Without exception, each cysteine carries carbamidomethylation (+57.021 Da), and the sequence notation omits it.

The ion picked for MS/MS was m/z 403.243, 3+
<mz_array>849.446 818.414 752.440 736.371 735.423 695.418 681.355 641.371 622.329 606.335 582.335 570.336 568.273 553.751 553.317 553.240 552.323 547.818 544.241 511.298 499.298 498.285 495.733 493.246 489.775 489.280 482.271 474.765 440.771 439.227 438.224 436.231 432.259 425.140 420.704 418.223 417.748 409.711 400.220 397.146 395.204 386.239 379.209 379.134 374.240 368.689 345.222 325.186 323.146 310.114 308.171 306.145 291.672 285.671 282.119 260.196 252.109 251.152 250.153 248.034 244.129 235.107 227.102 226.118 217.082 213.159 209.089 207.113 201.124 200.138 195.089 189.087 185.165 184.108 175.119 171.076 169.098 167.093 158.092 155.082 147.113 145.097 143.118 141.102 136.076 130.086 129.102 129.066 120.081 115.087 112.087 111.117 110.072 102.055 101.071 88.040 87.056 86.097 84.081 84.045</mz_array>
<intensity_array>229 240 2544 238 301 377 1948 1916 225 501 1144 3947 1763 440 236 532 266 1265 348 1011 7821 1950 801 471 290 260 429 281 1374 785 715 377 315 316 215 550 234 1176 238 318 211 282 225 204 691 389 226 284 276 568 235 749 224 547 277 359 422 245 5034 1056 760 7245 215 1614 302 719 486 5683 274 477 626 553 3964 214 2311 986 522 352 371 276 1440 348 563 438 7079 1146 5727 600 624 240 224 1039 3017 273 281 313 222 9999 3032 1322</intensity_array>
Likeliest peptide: LVDKGLAHNIK
Confidence in the match: 99%
Close rivals: nothing close
PTMs: none | Chemical formula: C54H94N16O15 | Matched intensity: 37% | Bonds covered: 10 of 10 | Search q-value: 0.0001 | Neutral mass: 1206.707 Da
Peak labels:
- y1, 147.11
- y2, 260.20
- y3, 374.24
- y4, 511.30
- y5, 582.34
- y5++, 291.67
- y6, 695.42
- y7, 752.44
- y8++, 440.77
- y9++, 498.29
- y10++, 547.82
- b2, 213.16
- b8++, 417.75
- b9++, 474.77
- y1-H2O, 129.10
- y1-NH3, 130.09
- y8-NH3++, 432.26
- y9-H2O++, 489.28
- y9-NH3++, 489.78
- a2, 185.17
- internal-AHN, 323.15
- internal-GLAH, 379.21
- internal-VDKG, 400.22
- internal-LAHN, 436.23
- imm(K-NH3), 84.08
- imm(L/I), 86.10
- imm(N), 87.06
- imm(D), 88.04
- imm(H), 110.07
Likely also present: YAAPGAVR, 2+, precursor 402.72. Ions: y1 175.12, b2 235.11, b3 306.15, y3 345.22, y5 499.30, y6 570.34, y7 641.37

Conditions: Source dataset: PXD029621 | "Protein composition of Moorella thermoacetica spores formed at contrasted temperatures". The analysed material came from Moorella thermoacetica ATCC 39073. The study asks how sporulation temperature affects the structure and protein composition of Moorella thermoacetica spores. Spores were produced at the optimal (55 °C) or low-limit (45 °C) temperature, and total spore protein extracts were compared by label-free shotgun proteomics on three biological replicates per temperature. Sample conditions: strain: ATCC 39073; material: spores; treatment: sporulation at 55 °C; medium: meat liver agar; extract: total spore protein extract. Enzymatic digestion was performed using trypsin. Mass spectrometer: Exactive Plus. Fragmentation method: HCD.